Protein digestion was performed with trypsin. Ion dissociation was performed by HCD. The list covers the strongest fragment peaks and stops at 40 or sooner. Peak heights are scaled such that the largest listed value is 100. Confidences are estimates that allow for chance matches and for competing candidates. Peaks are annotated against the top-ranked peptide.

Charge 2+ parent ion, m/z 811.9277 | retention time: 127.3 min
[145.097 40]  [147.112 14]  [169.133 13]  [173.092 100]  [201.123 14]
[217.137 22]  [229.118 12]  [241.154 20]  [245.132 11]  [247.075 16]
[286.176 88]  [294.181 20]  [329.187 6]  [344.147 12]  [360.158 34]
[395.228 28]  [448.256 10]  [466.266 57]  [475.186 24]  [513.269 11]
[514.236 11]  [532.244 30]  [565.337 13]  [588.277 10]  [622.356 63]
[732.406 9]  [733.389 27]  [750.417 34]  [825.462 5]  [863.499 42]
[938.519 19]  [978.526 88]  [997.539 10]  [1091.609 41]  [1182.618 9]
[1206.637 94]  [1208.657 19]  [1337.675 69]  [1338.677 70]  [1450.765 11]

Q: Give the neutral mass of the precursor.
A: Applying (m/z − 1.00728) × 2 yields 1621.841 Da.

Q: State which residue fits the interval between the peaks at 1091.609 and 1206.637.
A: It works out to 115.028, which fits aspartate (D) (residue mass 115.027).

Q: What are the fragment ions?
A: a2 145.097, y1 147.112, b2 173.092, internal DI-CO 201.123, internal IM-CO 217.137, internal DI 229.118, internal IM 245.132, internal MD 247.075, b3 286.176, y2 294.181, internal DID 344.147, internal IMD 360.158, y3 395.228, y4-H2O 448.256, y4 466.266, internal MDID 475.186, b5-H2O 514.236, b5 532.244, y5 565.337, y6 622.356, y7-H2O 732.406, y7-NH3 733.389, y7 750.417, y8 863.499, y9 978.526, y10 1091.609, y11 1206.637, y12 1337.675, y12 M+1 1338.677, y13 1450.765

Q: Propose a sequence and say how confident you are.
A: TAIMDIDIQGVATFK
Assignment confidence: 99%

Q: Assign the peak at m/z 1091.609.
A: At m/z 1091.609: y10, corresponding to the last 10 residues (IDIQGVATFK), charge 1+.

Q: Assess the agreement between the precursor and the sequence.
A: That is an error of +1.4 ppm, since the calculated m/z is 811.9265.